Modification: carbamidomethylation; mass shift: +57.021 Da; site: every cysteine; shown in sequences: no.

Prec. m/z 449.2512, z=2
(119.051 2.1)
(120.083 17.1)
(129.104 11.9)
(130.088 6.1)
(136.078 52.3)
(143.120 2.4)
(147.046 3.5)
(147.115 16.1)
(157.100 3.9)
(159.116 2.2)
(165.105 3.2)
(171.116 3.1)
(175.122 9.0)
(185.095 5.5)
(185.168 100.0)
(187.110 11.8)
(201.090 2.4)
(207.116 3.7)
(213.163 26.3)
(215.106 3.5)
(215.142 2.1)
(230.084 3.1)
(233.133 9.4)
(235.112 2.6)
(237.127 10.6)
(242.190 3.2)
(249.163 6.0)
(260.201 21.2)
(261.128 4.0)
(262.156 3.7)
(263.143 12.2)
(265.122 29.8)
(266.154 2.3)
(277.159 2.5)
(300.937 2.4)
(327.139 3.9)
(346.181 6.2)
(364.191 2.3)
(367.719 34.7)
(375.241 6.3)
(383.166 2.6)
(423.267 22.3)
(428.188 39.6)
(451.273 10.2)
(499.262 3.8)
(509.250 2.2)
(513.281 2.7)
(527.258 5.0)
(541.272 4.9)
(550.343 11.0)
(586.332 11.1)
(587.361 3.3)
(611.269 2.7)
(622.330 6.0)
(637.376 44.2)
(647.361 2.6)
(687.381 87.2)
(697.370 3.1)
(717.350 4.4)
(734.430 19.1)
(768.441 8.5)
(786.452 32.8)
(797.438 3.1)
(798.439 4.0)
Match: YPSVYLR (secure)
Elemental formula: C43H64N10O11
Monoisotopic mass: 896.4756 Da
Precursor error: +13.6 ppm
Matched intensity: 25%
Cleavages seen: 5 of 6
Observed mass: 896.488 Da
Fragment matches: 136.078: imm Y, 637.376: y5, 367.719: y6^2+, 734.430: y6, 550.343: y4, 451.273: y3, 233.133: a2, 175.122: y1, 261.128: b2

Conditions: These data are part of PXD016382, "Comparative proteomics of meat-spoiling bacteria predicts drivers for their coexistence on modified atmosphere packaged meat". Conditions of this sample: material: bacterial cells; medium: meat simulation medium; time: exponential growth phase. Cleavage enzyme: trypsin. Instrument: Q Exactive HF-X; fragmentation: HCD.